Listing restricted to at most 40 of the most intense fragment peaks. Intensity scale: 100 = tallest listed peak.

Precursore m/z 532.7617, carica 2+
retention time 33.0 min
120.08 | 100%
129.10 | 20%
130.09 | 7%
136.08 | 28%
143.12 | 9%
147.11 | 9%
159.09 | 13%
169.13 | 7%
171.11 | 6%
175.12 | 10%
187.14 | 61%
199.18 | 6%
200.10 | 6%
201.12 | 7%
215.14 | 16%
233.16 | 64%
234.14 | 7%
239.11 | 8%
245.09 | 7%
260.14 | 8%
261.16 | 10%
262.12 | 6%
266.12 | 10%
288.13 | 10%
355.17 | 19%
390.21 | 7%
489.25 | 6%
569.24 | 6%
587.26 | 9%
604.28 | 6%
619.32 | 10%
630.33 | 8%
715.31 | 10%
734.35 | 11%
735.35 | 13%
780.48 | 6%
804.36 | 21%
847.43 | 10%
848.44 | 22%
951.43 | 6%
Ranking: {"LFGGSFTHQA": "toss-up, 60%"}
Assignments:
ion	m/z
y3 +HQA	355.17
y8	804.36
y9 +F	951.43
b2 +LF	261.16
y2-H2O	200.10
a2	233.16
FGG internal	262.12
imm F	120.08

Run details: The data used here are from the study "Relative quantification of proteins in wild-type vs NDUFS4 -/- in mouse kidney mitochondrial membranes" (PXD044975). Species: Mus musculus. Recorded for this sample: material: kidney mitochondrial membranes; genotype: wild type; health: healthy; time: age 4-5 weeks. Proteolytic enzyme: trypsin. These are HCD spectra acquired on Q Exactive HF.